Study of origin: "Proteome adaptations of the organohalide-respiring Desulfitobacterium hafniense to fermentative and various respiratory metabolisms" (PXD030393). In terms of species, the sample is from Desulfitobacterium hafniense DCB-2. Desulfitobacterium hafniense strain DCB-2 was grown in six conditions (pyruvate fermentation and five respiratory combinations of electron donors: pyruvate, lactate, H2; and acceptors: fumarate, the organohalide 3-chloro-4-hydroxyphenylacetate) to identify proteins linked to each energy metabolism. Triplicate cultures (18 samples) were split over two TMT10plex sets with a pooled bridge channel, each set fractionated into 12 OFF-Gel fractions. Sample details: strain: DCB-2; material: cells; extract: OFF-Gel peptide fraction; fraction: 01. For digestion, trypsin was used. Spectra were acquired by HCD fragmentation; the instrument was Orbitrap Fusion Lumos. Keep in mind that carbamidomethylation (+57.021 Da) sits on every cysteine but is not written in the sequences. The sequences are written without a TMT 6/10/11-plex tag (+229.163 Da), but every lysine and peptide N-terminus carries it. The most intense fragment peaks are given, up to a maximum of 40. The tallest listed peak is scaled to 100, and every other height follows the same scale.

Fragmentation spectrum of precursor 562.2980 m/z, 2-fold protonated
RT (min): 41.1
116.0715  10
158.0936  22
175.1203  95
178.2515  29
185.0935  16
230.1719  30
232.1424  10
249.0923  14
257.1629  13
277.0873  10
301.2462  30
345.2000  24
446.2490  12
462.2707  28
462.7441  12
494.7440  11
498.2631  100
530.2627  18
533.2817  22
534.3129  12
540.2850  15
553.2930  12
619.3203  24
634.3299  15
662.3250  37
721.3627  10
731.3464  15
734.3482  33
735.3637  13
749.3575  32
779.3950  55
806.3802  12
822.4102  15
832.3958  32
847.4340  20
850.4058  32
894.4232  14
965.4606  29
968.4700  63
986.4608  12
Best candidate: DTSESTVR
How sure: confident, 99%
Modified residues: only the fixed ones | Monoisotopic mass: 1122.5720 Da | Precursor error: +8.4 ppm | Matched intensity: 50% | Cleavages seen: 7 of 7 | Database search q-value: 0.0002 | Source protein: Radical SAM domain protein (Dhaf_1926, B8FR51) | Neutral mass: 1122.581 Da
Marked peaks: 175.12 y1 +R, 462.27 y4 +STV, 779.40 y7 +TSE, 345.20 b1 +D, 446.25 b2 +T, 533.28 b3 +S, 662.33 b4 +E, 749.36 b5 +S, 850.41 b6 +T, 158.09 y1-NH3, 257.16 y2-NH3, 731.35 b5-H2O, 832.40 b6-H2O, 634.33 a4, 721.36 a5, 822.41 a6, 553.29 precursor-H2O++, 230.17 whole tag